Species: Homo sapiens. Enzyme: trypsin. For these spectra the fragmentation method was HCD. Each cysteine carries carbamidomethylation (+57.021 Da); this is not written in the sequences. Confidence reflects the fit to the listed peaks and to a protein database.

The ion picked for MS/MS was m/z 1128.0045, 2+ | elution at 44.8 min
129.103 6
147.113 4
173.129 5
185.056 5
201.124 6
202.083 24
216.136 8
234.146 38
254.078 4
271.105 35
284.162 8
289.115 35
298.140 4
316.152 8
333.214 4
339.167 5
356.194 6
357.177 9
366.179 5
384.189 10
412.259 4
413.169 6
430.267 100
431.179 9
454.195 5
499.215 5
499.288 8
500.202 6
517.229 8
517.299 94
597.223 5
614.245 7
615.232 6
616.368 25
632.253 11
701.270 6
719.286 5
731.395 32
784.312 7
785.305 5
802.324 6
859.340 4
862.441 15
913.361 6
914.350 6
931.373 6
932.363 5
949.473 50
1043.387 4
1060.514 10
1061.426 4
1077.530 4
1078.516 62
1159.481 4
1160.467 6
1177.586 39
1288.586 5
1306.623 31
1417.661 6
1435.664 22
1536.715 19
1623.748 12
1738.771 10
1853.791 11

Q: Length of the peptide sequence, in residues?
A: 21 residues.

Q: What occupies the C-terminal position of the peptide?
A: K, lysine.

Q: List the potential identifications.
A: SNSLDDSTEEVQ[Deamidated]SMDVSPVSK
Confidence: very high, 99%
Lower-ranked matches: none found

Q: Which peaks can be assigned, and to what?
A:
* 129.103 = y(1)-H2O
* 147.113 = y(1)
* 173.129 = int. SL-CO
* 185.056 = b(2)-NH3
* 201.124 = int. SL
* 202.083 = b(2)
* 216.136 = y(2)-H2O
* 234.146 = y(2)
* 271.105 = b(3)-H2O
* 284.162 = int. VSP
* 289.115 = b(3)
* 298.140 = int. SLD-H2O
* 316.152 = int. SLD
* 333.214 = y(3)
* 384.189 = b(4)-H2O
* 412.259 = y(4)-H2O
* 430.267 = y(4)
* 431.179 = int. SLDD
* 499.215 = b(5)-H2O
* 499.288 = y(5)-H2O
* 500.202 = b(5)-NH3
* 517.229 = b(5)
* 517.299 = y(5)
* 614.245 = b(6)-H2O
* 615.232 = b(6)-NH3
* 616.368 = y(6)
* 632.253 = b(6)
* 701.270 = b(7)-H2O
* 719.286 = b(7)
* 731.395 = y(7)
* 802.324 = b(8)-H2O
* 862.441 = y(8)
* 931.373 = b(9)-H2O
* 949.473 = y(9)
* 1078.516 = y(10)
* 1159.481 = b(11)-H2O
* 1160.467 = b(11)-NH3
* 1177.586 = y(11)
* 1306.623 = y(12)
* 1417.661 = y(13)-H2O
* 1435.664 = y(13)
* 1536.715 = y(14)
* 1623.748 = y(15)
* 1738.771 = y(16)
* 1853.791 = y(17)

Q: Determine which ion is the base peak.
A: That's y(4) at m/z 430.267, in other words the last 4 residues (PVSK), charge 1+.

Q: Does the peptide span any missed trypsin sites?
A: None.

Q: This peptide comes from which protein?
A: MAP7 domain-containing protein 2 (MAP7D2, Q96T17), residues 634 to 654.